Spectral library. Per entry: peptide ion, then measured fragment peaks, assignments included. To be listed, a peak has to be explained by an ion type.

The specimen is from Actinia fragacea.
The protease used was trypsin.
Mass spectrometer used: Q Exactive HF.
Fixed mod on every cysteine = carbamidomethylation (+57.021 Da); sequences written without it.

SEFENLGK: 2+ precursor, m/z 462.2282
102.055 <0.17> <imm E>
120.080 <0.63> <imm F>
129.102 <0.51> <y1-18>
130.086 <0.17> <y1-17>
147.112 <0.32> <y1>
186.123 <0.09> <y2-18>
187.107 <0.05> <y2-17>
189.086 <1.00> <a2>
199.071 <0.04> <b2-18>
204.133 <0.39> <y2>
217.081 <0.46> <b2>
317.217 <0.18> <y3>
391.159 <0.25> <FEN internal>
414.232 <0.06> <y4-17>
431.259 <0.20> <y4>
504.243 <0.05> <FENL internal>
542.291 <0.07> <y5-18>
560.301 <0.21> <y5>
707.368 <0.62> <y6>
818.396 <0.04> <y7-18>
Reliability: high

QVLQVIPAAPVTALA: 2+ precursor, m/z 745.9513
101.071 <0.05> <a1>
145.096 <0.02> <TA-28 internal>
169.096 <0.05> <PA internal>
169.133 <0.17> <PV-28 internal>
173.091 <0.07> <TA internal>
185.128 <0.08> <y2-18>
197.128 <0.11> <PV internal>
200.139 <0.11> <a2>
203.138 <0.19> <y2>
210.123 <0.03> <b2-18>
211.143 <0.03> <IP internal>
213.158 <0.02> <VL internal>
228.133 <0.19> <b2>
240.133 <0.15> <PAA internal>
242.149 <0.10> <LQ internal>
268.164 <0.03> <APV internal>
280.164 <1.00> <PVT-18 internal>
286.175 <0.06> <TAL internal>
298.175 <0.21> <PVT internal>
323.205 <0.04> <b3-18>
324.190 <0.07> <b3-17>
341.217 <0.33> <b3>
369.211 <0.20> <APVT internal>
375.222 <0.03> <y4>
436.253 <0.11> <PAAPV internal>
440.284 <0.09> <VLQV internal>
451.265 <0.05> <b4-18>
452.248 <0.13> <b4-17>
454.300 <0.07> <LQVI internal>
469.274 <0.15> <b4>
482.295 <0.11> <PVTAL internal>
537.299 <0.07> <PAAPVT internal>
540.348 <0.03> <a5>
550.333 <0.07> <b5-18>
551.315 <0.20> <b5-17>
553.329 <0.03> <y6-18>
568.342 <0.31> <b5>
571.341 <0.12> <y6>
653.435 <0.04> <a6>
663.417 <0.10> <b6-18>
664.399 <0.11> <b6-17>
681.426 <0.44> <b6>
810.468 <0.11> <y9>
849.515 <0.06> <b8>
902.541 <0.10> <b9-18>
903.529 <0.08> <b9-17>
920.551 <0.84> <b9>
Reliability: high